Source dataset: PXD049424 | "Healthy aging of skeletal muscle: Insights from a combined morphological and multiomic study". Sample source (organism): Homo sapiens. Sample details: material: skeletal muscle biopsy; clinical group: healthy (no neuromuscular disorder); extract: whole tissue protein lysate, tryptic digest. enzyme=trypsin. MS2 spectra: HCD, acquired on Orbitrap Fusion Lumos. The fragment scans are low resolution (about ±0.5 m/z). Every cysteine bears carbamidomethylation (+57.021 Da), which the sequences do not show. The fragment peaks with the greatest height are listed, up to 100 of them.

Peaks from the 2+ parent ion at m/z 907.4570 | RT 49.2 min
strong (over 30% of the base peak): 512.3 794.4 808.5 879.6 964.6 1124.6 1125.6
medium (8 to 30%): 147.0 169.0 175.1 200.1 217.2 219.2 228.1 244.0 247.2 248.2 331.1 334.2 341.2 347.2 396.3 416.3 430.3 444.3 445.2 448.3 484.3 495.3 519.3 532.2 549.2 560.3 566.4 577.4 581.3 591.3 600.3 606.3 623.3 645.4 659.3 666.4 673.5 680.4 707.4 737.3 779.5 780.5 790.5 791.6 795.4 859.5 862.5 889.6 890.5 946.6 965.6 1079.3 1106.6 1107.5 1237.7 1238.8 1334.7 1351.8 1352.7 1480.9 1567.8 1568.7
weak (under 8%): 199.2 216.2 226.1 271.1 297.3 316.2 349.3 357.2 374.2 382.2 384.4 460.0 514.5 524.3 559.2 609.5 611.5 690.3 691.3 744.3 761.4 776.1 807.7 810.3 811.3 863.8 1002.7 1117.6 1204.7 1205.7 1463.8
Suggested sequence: VFSENLCGLSTSATVTK [99%]
Chemical formula: C77H128N20O28S
Explained intensity: 50%
Protein: Myosin-binding protein H (MYBPH, Q13203)
Location: 340-356
Species: Homo sapiens
Observed mass: 1812.899 Da
Order taken from the database: V1-F2, G8-L9
Peak identities: y1 (147.0), a2 (219.2), b2 (247.2), y2 (248.2), b3-H2O (316.2), b3 (334.2), y3 (347.2), y4-H2O (430.3), y4 (448.3), y5 (519.3), a5 (549.2), b5-H2O (559.2), b5-NH3 (560.3), b5 (577.4), y6 (606.3), b6-NH3 (673.5), b6 (690.3), y7 (707.4), y8 (794.4), y8 iso1 (795.4), y9-NH3 (890.5), y10-H2O (946.6), y10 (964.6), y10 iso1 (965.6), y11-H2O (1106.6), y11 (1124.6), y11 iso1 (1125.6), y12 (1237.7), y12 iso1 (1238.8), y13-NH3 (1334.7), y13 (1351.8), y13 iso1 (1352.7), y14-NH3 (1463.8), y14 (1480.9), y15 (1567.8), y15 iso1 (1568.7)